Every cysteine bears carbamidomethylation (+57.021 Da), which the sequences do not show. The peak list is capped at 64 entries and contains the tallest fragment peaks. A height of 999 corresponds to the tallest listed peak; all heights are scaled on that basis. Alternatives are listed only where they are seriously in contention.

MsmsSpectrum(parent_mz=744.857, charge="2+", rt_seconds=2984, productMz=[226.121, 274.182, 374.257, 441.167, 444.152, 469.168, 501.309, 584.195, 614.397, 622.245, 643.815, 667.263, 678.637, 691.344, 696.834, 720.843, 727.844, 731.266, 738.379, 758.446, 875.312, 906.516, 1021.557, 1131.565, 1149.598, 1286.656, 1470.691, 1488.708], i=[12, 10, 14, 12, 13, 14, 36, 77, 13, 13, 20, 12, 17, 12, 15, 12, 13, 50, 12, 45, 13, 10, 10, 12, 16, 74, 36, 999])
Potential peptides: {"SDHQ[Deamidated]DFSGIGAVVR": "almost certain, 99%"}
Chemical formula: C63H97N19O23
Calculated monoisotopic mass: 1487.7005 Da
Share of listed intensity explained: 87%
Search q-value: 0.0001
Precursor neutral mass: 1487.699 Da
Ion assignments: 274.182 is y2, 469.168 is b4, 501.309 is y5, 584.195 is b5, 614.397 is y6, 643.815 is y12++, 731.266 is b6, 758.446 is y8, 875.312 is b8, 1131.565 is y11-H2O, 1149.598 is y11, 1286.656 is y12, 1488.708 is p

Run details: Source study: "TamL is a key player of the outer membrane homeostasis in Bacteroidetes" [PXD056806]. Sample from Flavobacterium johnsoniae. Sample conditions: medium: CYE medium. Proteins were subjected to digestion with trypsin. The mass spectrometer used for acquisition was timsTOF Pro.